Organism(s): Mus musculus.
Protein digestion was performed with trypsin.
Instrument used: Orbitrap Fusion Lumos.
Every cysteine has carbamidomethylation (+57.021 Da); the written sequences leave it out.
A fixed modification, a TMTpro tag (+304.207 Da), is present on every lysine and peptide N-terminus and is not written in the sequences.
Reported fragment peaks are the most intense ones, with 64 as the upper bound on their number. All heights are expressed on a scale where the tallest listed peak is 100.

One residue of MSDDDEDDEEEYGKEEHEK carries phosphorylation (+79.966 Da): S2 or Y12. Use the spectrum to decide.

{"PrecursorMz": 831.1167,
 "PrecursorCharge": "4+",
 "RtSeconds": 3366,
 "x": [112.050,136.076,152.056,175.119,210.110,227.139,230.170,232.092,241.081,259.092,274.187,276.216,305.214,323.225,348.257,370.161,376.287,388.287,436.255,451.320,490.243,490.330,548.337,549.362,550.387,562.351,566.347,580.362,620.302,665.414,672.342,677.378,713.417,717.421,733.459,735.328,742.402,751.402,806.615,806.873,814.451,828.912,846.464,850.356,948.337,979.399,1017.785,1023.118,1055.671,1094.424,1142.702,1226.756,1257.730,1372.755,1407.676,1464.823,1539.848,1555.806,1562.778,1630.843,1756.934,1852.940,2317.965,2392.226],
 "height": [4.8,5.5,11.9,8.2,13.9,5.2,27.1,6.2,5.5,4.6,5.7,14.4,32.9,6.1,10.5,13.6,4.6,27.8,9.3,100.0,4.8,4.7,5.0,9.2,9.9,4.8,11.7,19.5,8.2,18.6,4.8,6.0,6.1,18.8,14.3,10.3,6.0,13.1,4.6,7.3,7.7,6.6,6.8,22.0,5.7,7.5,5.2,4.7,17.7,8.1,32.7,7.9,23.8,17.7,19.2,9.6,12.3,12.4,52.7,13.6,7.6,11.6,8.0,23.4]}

The peptide is MS[Phospho]DDDEDDEEEYGKEEHEK; the site is S2. The ion evidence from y8(2+) at 814.451, b5 at 948.337 and y9 at 1756.934 matches a modified S2 and not a modification on Y12.

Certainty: 0.99
Interpreted peaks: 136.076 = imm. Y, 305.214 = whole tag, 436.255 = b1, 451.320 = y1, 562.351 = y2-H2O, 580.362 = y2, 620.302 = b3-H3PO4, 672.342 = y11(3+), 717.421 = y3, 735.328 = b4-H3PO4, 806.615 = parent-H3PO4(4+), 806.873 = parent-H3PO4(4+)+i, 814.451 = y8(2+), 846.464 = y4, 850.356 = b5-H3PO4, 948.337 = b5, 979.399 = b6-H3PO4, 1094.424 = b7-H3PO4, 1464.823 = y7, 1756.934 = y9